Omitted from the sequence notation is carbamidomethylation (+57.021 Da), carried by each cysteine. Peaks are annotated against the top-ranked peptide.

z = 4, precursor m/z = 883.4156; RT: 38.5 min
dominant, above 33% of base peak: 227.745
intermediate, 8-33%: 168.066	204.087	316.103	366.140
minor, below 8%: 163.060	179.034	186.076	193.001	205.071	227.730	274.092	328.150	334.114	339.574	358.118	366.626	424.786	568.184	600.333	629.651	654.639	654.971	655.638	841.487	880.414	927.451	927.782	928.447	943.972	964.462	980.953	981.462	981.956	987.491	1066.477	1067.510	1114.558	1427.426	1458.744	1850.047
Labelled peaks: [(841.487, "y8"), (1458.744, "y15"), (943.972, "y19^2"), (629.651, "y19^3"), (987.491, "y20^2 +S"), (1067.510, "y21^2 +C"), (927.451, "y27^3"), (1066.477, "b10"), (600.333, "y12-H2O^2"), (927.782, "y27^3 M+1")]
Peptide: SGSEYNLPAFMSLCSPTETPSGSSTTPSSGRPLK
Assignment confidence: 0.60
Neutral mass: 3529.633 Da

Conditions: Digestion protease: trypsin. Fragmented using HCD.